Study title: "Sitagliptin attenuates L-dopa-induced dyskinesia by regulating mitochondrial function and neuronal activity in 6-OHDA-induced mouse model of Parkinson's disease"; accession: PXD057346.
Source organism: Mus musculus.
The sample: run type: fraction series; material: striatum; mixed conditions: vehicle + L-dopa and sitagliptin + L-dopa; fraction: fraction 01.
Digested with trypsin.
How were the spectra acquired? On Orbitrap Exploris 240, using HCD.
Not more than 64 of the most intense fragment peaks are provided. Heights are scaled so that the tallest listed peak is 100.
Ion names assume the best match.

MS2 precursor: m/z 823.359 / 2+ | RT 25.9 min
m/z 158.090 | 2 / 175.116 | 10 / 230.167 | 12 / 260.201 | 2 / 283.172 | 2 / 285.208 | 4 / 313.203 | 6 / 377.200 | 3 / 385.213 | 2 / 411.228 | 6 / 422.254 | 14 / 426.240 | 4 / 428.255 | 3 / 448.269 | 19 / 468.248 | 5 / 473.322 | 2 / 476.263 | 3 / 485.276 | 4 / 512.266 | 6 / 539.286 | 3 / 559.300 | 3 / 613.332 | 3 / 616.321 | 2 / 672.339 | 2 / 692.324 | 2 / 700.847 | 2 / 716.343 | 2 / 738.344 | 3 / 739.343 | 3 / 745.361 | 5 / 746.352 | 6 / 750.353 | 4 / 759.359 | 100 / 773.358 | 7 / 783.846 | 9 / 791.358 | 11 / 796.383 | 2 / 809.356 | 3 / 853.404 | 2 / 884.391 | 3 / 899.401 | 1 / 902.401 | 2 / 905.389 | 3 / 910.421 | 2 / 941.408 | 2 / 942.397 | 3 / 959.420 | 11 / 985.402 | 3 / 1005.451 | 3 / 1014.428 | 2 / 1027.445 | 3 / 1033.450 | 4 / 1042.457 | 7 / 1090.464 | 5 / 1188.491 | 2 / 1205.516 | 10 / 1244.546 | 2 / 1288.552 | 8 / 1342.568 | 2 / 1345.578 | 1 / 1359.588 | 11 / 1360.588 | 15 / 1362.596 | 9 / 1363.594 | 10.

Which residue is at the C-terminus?
R (arginine).

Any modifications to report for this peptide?
Yes. On the peptide: a TMT 6/10/11-plex tag on the N-terminus, oxidation on M1, oxidation on M3 and carbamidomethylation on C6.

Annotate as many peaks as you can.
y1 (175.12); y4 (428.26); y5 (485.28); y6 (613.33); y7 (773.36); y8 (902.40); y9 (959.42); b1 (377.20); y1-17 (158.09); y4-17 (411.23); y5-17 (468.25); y8-18 (884.39); y9-18 (941.41); y9-17 (942.40); y10-64 (1042.46); y11-64 (1205.52); b2-64 (476.26); b5-64 (809.36); a2 (512.27); p-64^2 (791.36); intact tag (230.17)

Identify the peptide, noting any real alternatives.
  [+229.1629]-M[+15.9949]YM[+15.9949]GEC[+57.0215]QGPGVR - firm, 99%

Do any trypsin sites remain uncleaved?
Zero missed sites.

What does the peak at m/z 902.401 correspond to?
Assignment for m/z 902.401: y8, i.e. the last 8 residues (ECQGPGVR), charge 1+.

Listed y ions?
y1, y4, y5, y6, y7, y8 and y9.